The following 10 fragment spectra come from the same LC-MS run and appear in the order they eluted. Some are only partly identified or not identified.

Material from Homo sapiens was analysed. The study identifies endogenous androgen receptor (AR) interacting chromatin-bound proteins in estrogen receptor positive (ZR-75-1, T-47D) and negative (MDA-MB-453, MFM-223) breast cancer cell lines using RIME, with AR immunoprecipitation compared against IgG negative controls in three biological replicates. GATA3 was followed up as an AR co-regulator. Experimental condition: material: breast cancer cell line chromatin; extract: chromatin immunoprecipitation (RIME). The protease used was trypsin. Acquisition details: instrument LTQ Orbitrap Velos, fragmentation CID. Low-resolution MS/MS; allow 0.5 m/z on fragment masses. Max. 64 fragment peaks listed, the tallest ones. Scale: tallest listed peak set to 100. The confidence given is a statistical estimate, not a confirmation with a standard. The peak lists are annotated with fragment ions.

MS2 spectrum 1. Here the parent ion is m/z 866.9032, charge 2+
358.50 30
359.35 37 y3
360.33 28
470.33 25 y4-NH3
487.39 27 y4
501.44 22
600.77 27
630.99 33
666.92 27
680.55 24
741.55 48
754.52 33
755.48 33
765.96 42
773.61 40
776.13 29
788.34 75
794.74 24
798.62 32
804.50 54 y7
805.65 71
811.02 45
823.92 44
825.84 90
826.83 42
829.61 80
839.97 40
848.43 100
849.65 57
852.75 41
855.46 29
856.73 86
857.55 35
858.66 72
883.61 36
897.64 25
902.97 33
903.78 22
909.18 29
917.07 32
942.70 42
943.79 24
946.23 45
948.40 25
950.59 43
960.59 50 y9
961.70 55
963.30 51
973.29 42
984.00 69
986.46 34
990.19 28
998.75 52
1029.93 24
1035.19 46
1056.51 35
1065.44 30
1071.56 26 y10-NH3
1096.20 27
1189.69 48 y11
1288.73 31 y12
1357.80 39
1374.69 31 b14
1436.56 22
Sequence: ADGNSVTQGVDTTQPS(fo)K
How sure: probable, 85%
Elemental formula: C69H113N21O31
Error: +0.4 ppm
Observed mass: 1731.792 Da

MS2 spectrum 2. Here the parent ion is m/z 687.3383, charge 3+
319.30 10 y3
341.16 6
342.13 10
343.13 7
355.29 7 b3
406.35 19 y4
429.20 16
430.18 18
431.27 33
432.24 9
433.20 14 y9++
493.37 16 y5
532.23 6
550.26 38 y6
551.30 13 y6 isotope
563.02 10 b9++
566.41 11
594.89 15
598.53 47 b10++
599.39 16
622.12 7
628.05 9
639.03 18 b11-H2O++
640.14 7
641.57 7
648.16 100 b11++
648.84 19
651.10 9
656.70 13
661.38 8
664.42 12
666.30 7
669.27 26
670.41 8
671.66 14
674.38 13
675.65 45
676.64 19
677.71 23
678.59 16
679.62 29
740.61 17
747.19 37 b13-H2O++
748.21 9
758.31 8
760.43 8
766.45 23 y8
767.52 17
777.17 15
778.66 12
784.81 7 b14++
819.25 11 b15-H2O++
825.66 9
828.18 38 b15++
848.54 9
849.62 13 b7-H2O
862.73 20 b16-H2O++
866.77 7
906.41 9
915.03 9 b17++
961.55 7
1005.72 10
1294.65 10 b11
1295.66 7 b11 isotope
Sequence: QLLQQQQQEAVSEGSSSGR
How sure: secure, 99%
Elemental formula: C82H138N28O34
Error: +0.0 ppm
Protein: Androgen receptor (AR, P10275)
Observed mass: 2058.993 Da

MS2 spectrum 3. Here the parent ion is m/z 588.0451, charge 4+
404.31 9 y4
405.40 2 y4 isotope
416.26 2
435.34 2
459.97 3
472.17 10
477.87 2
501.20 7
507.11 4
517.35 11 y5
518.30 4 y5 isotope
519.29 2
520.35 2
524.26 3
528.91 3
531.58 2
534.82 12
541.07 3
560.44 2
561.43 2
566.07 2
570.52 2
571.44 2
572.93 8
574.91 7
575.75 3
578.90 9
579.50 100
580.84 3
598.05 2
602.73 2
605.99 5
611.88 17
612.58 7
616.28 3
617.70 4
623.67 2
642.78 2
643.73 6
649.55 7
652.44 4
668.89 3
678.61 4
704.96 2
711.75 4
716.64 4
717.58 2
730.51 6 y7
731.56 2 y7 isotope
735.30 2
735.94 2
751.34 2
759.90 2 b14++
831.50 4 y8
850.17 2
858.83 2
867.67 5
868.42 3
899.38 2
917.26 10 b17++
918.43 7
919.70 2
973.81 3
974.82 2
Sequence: N(deam)GFIQSLKDDPSQSTNVLGEAK
How sure: favoured, 75%
Other possibilities: NGFIQ(deam)SLKDDPSQSTNVLGEAK, outside chance, 5%
The doubt is over which residue is modified.
Protein: Immunoglobulin G-binding protein A (spa, P38507)
Observed mass: 2348.151 Da

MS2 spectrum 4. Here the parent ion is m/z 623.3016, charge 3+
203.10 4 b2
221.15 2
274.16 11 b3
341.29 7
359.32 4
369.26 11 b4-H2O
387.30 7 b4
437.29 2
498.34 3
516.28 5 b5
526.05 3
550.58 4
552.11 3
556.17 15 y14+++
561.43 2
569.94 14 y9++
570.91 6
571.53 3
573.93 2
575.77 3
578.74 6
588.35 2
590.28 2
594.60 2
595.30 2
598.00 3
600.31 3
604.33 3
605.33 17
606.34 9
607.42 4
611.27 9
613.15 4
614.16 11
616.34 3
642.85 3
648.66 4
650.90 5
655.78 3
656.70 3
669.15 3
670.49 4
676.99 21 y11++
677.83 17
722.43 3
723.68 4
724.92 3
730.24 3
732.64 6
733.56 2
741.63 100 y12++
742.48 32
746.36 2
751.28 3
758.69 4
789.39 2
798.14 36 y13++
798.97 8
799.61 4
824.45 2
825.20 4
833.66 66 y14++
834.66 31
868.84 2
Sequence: SDALETLGFLN(deam)HYQMK
How sure: uncertain, 60%
Other possibilities: SDALETLGFLNHYQ(deam)MK, outside chance, 20%
The doubt is over which residue is modified.
Observed mass: 1866.883 Da

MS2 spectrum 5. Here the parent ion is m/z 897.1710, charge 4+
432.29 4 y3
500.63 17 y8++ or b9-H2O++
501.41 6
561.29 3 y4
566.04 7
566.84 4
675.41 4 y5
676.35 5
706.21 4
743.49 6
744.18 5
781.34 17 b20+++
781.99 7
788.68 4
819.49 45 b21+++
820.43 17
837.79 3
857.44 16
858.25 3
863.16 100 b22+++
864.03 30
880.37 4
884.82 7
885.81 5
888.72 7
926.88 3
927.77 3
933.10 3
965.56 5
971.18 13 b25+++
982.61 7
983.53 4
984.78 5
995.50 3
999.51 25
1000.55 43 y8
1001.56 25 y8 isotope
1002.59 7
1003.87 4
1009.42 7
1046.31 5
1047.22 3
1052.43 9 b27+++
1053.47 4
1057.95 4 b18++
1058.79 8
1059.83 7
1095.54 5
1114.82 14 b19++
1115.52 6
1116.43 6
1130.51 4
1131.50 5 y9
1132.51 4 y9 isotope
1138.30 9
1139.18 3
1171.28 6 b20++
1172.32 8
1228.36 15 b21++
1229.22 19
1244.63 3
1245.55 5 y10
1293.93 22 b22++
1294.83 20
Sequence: ADAQQN(deam)KFNKDQQSAFYEILNMPN(deam)LNEEQR
How sure: outside chance, 10%
Other possibilities: ADAQQNKFN(deam)KDQQSAFYEILNMPN(deam)LNEEQR, outside chance, 10%; ADAQ(deam)QNKFNKDQQSAFYEILNMPN(deam)LNEEQR, outside chance, 5%; ADAQQ(deam)NKFNKDQQSAFYEILNMPN(deam)LNEEQR, outside chance, 5%
The doubt is over which residue is modified.
Observed mass: 3584.655 Da

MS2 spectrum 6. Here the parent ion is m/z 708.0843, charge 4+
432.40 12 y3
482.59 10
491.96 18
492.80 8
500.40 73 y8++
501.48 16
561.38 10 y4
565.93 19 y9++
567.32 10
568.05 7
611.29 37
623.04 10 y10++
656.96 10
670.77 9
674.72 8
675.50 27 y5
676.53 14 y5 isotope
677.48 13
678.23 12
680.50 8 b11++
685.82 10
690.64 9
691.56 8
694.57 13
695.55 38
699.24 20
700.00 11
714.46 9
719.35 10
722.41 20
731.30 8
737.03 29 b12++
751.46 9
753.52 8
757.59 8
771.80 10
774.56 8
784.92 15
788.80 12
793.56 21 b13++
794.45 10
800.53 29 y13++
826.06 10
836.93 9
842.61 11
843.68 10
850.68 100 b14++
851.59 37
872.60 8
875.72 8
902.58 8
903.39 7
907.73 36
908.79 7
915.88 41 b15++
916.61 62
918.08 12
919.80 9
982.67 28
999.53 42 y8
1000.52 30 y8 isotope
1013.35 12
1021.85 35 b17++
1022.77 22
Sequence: FN(deam)KDQQSAFYEILNMPNLNEEQR
How sure: uncertain, 40%
Other possibilities: FNKDQQ(deam)SAFYEILNMPNLNEEQR, outside chance, 25%; FNKDQ(deam)QSAFYEILNMPNLNEEQR, outside chance, 25%
The doubt is over which residue is modified.
Protein: Immunoglobulin G-binding protein A (spa, P38507)
Observed mass: 2828.308 Da

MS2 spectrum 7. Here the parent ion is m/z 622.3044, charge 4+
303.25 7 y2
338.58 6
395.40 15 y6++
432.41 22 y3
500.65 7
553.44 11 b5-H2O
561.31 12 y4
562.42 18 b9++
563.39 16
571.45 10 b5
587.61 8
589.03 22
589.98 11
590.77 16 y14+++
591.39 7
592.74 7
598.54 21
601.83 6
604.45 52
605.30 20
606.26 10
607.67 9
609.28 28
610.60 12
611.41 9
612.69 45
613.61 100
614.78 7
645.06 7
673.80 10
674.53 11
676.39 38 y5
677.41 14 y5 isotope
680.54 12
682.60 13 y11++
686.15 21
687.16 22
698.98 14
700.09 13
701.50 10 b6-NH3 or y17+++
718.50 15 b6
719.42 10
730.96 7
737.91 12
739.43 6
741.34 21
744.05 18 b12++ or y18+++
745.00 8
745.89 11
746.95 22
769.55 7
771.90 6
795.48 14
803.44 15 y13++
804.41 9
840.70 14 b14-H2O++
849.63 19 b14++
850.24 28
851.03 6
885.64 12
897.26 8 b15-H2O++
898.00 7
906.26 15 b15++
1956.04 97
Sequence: EQQNAFYEILHLPNLN(deam)EEQR
How sure: probable, 95%
Elemental formula: C109H164N30O37
Error: +0.5 ppm
Protein: Immunoglobulin G-binding protein A (spa, P38507)
Observed mass: 2485.188 Da

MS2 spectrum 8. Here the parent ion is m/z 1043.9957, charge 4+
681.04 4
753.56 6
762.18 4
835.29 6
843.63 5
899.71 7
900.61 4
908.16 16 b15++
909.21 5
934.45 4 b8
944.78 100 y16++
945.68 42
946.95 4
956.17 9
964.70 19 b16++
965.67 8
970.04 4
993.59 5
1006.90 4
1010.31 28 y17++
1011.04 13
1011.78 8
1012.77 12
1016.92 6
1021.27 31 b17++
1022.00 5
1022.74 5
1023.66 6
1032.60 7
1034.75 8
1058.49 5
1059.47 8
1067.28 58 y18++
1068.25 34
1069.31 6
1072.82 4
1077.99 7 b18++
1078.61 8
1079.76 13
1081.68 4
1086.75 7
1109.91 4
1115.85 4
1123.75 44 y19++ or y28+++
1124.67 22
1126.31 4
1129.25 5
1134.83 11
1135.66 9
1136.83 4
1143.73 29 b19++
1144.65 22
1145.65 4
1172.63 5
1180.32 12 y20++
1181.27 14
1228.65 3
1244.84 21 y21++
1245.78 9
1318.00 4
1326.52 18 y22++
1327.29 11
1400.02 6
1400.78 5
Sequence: ADN(deam)NFNKEQQNAFYEILNMPNLNEEQRN(deam)GFIQSLK
How sure: outside chance, 10%
Other possibilities: ADNN(deam)FNKEQQNAFYEILNMPNLNEEQRN(deam)GFIQSLK, outside chance, 10%; ADNNFN(deam)KEQQNAFYEILNMPNLNEEQRN(deam)GFIQSLK, outside chance, 10%; ADNNFNKEQQN(deam)AFYEILNMPNLNEEQRN(deam)GFIQSLK, outside chance, 5%
The doubt is over which residue is modified.
Observed mass: 4171.954 Da

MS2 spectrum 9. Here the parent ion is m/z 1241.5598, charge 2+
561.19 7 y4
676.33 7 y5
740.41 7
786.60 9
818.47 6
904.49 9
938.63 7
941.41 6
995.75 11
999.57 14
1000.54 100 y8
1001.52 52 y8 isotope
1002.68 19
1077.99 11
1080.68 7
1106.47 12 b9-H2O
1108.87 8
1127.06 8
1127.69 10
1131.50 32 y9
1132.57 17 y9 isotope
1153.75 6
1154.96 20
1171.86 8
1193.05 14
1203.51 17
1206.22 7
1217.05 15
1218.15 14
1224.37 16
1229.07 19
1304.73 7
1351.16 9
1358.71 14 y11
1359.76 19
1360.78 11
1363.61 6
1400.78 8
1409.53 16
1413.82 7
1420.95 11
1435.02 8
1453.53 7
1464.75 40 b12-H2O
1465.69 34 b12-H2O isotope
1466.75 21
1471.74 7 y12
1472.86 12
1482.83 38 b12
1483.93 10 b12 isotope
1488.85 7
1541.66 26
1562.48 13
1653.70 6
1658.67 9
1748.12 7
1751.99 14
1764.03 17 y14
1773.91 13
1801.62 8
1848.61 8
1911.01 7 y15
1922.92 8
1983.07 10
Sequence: EQQN(deam)AFYEILNMPNLN(deam)EEQR
How sure: outside chance, 20%
Other possibilities: EQQ(deam)NAFYEILNMPNLN(deam)EEQR, outside chance, 15%; EQ(deam)QNAFYEILNMPNLN(deam)EEQR, outside chance, 15%; EQQN(deam)AFYEILNMPN(deam)LNEEQR, outside chance, 5%
The doubt is over which residue is modified.
Observed mass: 2481.105 Da

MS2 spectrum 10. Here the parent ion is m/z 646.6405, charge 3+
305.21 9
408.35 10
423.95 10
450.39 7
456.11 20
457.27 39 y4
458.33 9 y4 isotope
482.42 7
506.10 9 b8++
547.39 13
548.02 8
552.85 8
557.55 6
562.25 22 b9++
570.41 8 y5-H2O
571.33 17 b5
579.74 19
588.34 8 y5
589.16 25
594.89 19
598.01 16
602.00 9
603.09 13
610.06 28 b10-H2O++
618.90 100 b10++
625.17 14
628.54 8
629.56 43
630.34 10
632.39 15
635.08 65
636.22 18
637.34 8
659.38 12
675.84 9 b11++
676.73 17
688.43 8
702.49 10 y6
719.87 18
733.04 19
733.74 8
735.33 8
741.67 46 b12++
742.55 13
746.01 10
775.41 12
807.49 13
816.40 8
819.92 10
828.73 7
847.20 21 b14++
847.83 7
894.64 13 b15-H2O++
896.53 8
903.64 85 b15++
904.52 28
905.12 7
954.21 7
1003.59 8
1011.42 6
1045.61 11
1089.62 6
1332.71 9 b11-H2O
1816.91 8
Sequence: EQQNAFYEILNMPNLN
How sure: probable, 90%
Elemental formula: C85H128N22O28S
Error: +0.4 ppm
Protein: Immunoglobulin G-binding protein A (spa, P38507)
Observed mass: 1936.900 Da